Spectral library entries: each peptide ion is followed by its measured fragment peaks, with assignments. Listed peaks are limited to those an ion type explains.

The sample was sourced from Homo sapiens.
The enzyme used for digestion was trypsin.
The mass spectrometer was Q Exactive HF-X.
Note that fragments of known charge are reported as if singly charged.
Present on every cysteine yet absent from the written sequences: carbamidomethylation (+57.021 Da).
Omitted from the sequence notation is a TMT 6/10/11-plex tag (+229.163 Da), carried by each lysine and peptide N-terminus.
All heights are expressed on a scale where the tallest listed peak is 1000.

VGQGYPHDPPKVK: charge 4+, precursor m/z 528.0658
```text
110.072[142] Imm-H
136.076[297] Imm-Y
207.125[61] int. PH-28
230.171[225] tag ion
235.120[142] int. PH
253.094[87] int. HD
301.245[25] a1
329.240[41] b1
350.147[71] int. PHD
376.277[79] y1
386.262[59] b2
475.346[36] y2
514.321[111] b3
543.347[29] a4
552.371[21] int. PPK
571.342[345] b4
706.411[192] a5
734.406[207] b5
832.605[30] y3
929.658[238] y4
1026.711[1000] y5
1083.546[29] b8
1141.737[24] y6
```
Assignment confidence: very high, 99%

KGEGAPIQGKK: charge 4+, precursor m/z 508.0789
```text
230.171[526] tag ion
376.277[235] y1
559.434[67] a1
745.499[97] a3
773.494[97] b3
790.558[64] y3
830.515[173] b4
873.558[449] a5
901.551[295] b5
918.614[102] y4
998.605[103] b6
1111.689[71] b7
1128.755[139] y6
2029.298[1000] prec
```
Assignment confidence: very high, 99%

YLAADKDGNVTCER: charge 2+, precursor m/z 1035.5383
```text
175.119[303] y1
230.171[716] tag ion
304.162[54] y2
365.240[226] a1
393.234[535] b1
464.193[52] y3
473.293[54] int. DK
478.324[89] a2
506.319[328] b2
565.241[75] y4
577.356[233] b3
648.393[83] b4
763.421[297] b5
835.375[1000] y7
950.402[73] y8
1235.706[438] b7
1290.636[57] y9-17
1307.660[714] y9
1406.771[137] b9
1422.686[100] y10
1493.724[130] y11
1564.761[180] y12
1677.846[104] y13
```
Assignment confidence: very high, 99%